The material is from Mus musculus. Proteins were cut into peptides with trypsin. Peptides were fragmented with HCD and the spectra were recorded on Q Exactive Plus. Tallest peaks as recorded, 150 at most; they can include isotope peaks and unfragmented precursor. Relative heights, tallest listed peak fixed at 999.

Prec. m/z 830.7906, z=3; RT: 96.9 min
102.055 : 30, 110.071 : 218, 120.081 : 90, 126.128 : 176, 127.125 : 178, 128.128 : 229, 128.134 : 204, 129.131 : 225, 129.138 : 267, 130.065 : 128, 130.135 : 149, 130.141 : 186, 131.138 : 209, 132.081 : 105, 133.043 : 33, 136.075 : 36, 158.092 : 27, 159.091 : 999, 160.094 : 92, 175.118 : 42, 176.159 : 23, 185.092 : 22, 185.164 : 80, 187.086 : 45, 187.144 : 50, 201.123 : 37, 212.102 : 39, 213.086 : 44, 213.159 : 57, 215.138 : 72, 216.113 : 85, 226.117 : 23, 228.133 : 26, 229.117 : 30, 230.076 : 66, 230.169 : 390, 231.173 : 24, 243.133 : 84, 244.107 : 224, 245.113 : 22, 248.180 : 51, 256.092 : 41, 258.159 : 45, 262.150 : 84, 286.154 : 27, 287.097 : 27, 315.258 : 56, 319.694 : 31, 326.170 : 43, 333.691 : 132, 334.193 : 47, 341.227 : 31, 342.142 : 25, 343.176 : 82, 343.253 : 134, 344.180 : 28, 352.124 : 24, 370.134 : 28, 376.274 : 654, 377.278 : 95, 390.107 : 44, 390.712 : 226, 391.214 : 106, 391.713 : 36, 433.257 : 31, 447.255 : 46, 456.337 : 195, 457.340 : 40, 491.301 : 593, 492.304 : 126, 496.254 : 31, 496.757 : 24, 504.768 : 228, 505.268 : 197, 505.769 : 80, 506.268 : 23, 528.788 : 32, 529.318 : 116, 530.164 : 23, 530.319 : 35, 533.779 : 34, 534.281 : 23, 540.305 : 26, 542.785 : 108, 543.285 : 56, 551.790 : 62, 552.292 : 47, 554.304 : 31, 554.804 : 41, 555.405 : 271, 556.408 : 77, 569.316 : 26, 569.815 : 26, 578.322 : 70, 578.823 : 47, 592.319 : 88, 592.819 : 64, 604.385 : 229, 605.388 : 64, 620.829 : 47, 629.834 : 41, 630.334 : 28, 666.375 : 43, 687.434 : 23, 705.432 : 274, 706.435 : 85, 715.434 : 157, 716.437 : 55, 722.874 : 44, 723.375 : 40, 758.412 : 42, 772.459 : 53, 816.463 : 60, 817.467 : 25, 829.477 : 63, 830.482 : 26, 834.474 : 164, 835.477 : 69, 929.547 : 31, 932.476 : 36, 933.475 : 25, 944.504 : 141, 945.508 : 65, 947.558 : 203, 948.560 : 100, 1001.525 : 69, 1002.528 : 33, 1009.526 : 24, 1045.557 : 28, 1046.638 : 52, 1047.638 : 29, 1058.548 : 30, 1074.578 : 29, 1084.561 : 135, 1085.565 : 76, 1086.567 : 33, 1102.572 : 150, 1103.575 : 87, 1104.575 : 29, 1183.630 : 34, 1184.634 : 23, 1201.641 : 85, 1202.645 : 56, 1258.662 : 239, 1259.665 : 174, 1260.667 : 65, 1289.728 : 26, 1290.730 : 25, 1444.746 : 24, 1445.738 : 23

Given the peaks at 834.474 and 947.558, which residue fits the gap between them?
A gap of 113.084 fits leucine or isoleucine (L/I), residue mass 113.084.

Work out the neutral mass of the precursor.
Applying (m/z − 1.00728) × 3 yields 2489.350 Da.

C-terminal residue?
K = lysine.

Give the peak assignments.
376.274 = y1, 491.301 = y2, 604.385 = y3, 705.432 = y4, 834.474 = y5, 947.558 = y6, 1289.728 = y9, 343.253 = b1, 456.337 = b2, 555.405 = b3, 715.434 = b4, 772.459 = b5, 944.504 = b7, 1001.525 = b8, 1102.572 = b9, 1201.641 = b10, 1258.662 = b11, 1444.746 = b12, 816.463 = y5-H2O, 929.547 = y6-H2O, 1084.561 = b9-H2O, 1183.630 = b10-H2O, 315.258 = a1, 1074.578 = a9, 185.164 = LV-CO internal, 187.144 = TI-CO internal, 201.123 = TV internal, 213.159 = LV internal, 215.138 = TI internal, 216.113 = GW-CO internal, 229.117 = ID internal, 230.076 = GGD internal, 243.133 = LE internal, 244.107 = GW internal, 258.159 = WV-CO internal, 286.154 = WV internal, 287.097 = GGDG internal, 326.170 = LET-H2O internal, 343.176 = VGW internal, 344.180 = LET internal, 390.107 = C[Carbamidomethyl]GGD internal, 102.055 = Imm-E, 133.043 = Imm-C(cam), 159.091 = Imm-W, 230.169 = tag ion, 126.128 = reporter ion, 127.125 = reporter ion, 128.128 = reporter ion, 128.134 = reporter ion, 129.131 = reporter ion, 129.138 = reporter ion, 130.135 = reporter ion, 130.141 = reporter ion, 131.138 = reporter ion, 160.094 = Imm-W M+1, 231.173 = tag ion M+1, 245.113 = GW internal M+1, 377.278 = y1 M+1, 457.340 = b2 M+1, 492.304 = y2 M+1, 556.408 = b3 M+1, 605.388 = y3 M+1, 706.435 = y4 M+1, 716.437 = b4 M+1, 817.467 = y5-H2O M+1, 835.477 = y5 M+1, 945.508 = b7 M+1, 948.560 = y6 M+1, 1002.528 = b8 M+1, 1085.565 = b9-H2O M+1, 1086.567 = b9-H2O M+2, 1103.575 = b9 M+1, 1104.575 = b9 M+2, 1184.634 = b10-H2O M+1, 1202.645 = b10 M+1, 1259.665 = b11 M+1, 1260.667 = b11 M+2, 1290.730 = y9 M+1, 1445.738 = b12 M+1

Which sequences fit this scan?
[TMT6plex]-ILVC[Carbamidomethyl]GGDGTVGWVLETIDK[TMT6plex]
Confidence in the match: 99%
Also possible: none close

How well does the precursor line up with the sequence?
m/z calculated: 830.7941. Resulting error: -4.2 ppm.